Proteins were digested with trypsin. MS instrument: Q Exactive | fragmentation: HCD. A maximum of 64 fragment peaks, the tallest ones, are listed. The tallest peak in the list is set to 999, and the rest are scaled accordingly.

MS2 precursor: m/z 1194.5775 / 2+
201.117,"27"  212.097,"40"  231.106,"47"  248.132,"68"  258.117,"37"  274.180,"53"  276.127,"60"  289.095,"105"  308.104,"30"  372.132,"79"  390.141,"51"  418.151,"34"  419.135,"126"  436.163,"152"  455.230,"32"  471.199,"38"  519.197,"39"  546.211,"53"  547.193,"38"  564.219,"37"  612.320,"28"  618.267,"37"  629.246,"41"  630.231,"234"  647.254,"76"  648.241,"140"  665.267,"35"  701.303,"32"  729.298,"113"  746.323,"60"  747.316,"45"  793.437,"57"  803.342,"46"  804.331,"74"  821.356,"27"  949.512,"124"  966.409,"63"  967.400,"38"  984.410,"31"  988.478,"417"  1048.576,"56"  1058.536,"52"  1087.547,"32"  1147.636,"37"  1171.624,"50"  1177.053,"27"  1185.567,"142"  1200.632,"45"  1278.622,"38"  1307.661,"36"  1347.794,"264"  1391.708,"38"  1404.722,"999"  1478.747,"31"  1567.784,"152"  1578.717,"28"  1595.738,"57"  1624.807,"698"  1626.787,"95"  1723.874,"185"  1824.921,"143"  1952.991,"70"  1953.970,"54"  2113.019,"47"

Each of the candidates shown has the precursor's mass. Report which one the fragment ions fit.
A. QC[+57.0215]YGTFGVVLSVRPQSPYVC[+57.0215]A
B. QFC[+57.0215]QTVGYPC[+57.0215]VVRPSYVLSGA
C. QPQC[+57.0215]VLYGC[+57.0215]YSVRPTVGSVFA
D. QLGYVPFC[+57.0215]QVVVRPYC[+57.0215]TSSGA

QFC[+57.0215]QTVGYPC[+57.0215]VVRPSYVLSGA, choice B.

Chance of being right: 99%
Fragment ions: 289.095 int(C[+57.0215]Q) | 308.104 int(FC[+57.0215]) | 372.132 int(C[+57.0215]QT-H2O) | 390.141 int(C[+57.0215]QT) | 418.151 b3-H2O | 419.135 b3-NH3 | 436.163 b3 | 546.211 b4-H2O | 547.193 b4-NH3 | 564.219 b4 | 647.254 b5-H2O | 648.241 b5-NH3 | 665.267 b5 | 746.323 b6-H2O | 803.342 b7-H2O | 804.331 b7-NH3 | 821.356 b7 | 949.512 y9 | 966.409 b8-H2O | 967.400 b8-NH3 | 984.410 b8 | 1048.576 y10 | 1147.636 y11 | 1185.567 precursor-H2O²⁺ | 1307.661 y12 | 1404.722 y13 | 1567.784 y14 | 1578.717 b13-NH3 | 1595.738 b13 | 1624.807 y15 | 1723.874 y16 | 1824.921 y17 | 1952.991 y18 | 2113.019 y19